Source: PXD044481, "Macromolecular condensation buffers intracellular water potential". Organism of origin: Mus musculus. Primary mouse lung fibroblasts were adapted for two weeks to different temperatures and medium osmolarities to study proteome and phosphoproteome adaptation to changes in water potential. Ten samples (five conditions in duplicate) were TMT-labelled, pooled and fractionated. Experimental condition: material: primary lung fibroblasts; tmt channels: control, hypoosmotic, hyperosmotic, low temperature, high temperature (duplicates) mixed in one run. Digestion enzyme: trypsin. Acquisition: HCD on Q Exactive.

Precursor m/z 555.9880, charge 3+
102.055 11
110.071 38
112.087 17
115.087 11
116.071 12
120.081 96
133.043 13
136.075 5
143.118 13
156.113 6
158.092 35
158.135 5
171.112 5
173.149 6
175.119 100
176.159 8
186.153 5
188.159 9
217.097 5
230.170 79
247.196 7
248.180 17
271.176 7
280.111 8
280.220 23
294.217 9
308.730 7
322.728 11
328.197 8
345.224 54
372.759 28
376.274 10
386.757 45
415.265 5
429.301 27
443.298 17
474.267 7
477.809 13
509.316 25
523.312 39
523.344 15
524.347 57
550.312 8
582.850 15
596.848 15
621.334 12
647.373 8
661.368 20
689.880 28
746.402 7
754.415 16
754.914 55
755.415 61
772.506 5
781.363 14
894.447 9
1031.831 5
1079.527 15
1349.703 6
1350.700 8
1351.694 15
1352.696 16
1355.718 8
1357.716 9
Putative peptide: [TMT6plex]-K[TMT6plex]GQLC[Carbamidomethyl]FEGLR 0.99
Molecular formula: C68[13C]8H126N18[15N]2O19S; Theoretical neutral mass: 1664.9438 Da; Mass error: -1.0 ppm; Backbone bonds with an ion: 9 of 9; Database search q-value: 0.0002; Protein match: Plectin (Plec, Q9QXS1); Position in protein: 3113-3122; Neutral mass: 1664.942 Da
Explained peaks: imm(E) at 102.055, imm(R-NH3) at 112.087, imm(F) at 120.081, imm(C(cam)) at 133.043, GL-CO internal at 143.118, y1-NH3 at 158.092, GL internal at 171.112, y1 at 175.119, whole tag at 230.170, y2-NH3 at 271.176, b1 2+ at 294.217, b2 2+ at 322.728, y3-NH3 at 328.197, y3 at 345.224, b3 2+ at 386.757, b4 2+ at 443.298, y4 at 474.267, b5 2+ at 523.312, precursor-NH3 3+ at 550.312, b6 2+ at 596.848, y5 at 621.334, b7 2+ at 661.368, b8 2+ at 689.880, b3 at 772.506, y6 at 781.363, y7 at 894.447, y9 at 1079.527